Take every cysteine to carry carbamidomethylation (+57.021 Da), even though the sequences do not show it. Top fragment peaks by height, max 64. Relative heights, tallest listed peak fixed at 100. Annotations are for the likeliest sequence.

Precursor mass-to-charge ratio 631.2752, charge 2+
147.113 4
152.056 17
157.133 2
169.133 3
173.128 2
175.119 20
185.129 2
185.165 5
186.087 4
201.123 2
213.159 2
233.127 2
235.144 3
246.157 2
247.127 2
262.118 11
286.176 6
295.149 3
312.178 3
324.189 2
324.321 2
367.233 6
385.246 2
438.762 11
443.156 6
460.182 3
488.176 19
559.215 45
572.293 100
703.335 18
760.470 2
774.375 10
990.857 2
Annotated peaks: 175.119 (y1); 312.178 (y2); 572.293 (y4); 703.335 (y5); 774.375 (y6); 488.176 (b4); 559.215 (b5); 295.149 (y2-NH3); 460.182 (a4); 186.087 (internal NA); 262.118 (internal FN)
Proposed sequence: (-17.03)-QDFNAMPYHR, 0.99
Modifications: cyclisation to pyroglutamate on the N-terminus | Formula: C56H76N16O16S | Mass error: +1.0 ppm | Cleavages seen: 5 of 9 | Organism: Caenorhabditis elegans | Precursor neutral mass: 1260.536 Da | Residues the ladder does not order: Q1-N4, P7-Y8

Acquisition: Material from Caenorhabditis elegans was analysed. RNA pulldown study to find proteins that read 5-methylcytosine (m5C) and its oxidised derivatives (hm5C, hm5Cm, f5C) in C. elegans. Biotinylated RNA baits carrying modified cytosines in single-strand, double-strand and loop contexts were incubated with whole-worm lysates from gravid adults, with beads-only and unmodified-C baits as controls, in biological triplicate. The sample: material: whole worm lysate, RNA bait pulldown; time: gravid adult; medium: NGM plates with E. coli HB101. Digestion: trypsin. Source instrument: Q Exactive. Fragments with a clear isotope pattern were recalculated as singly charged ions.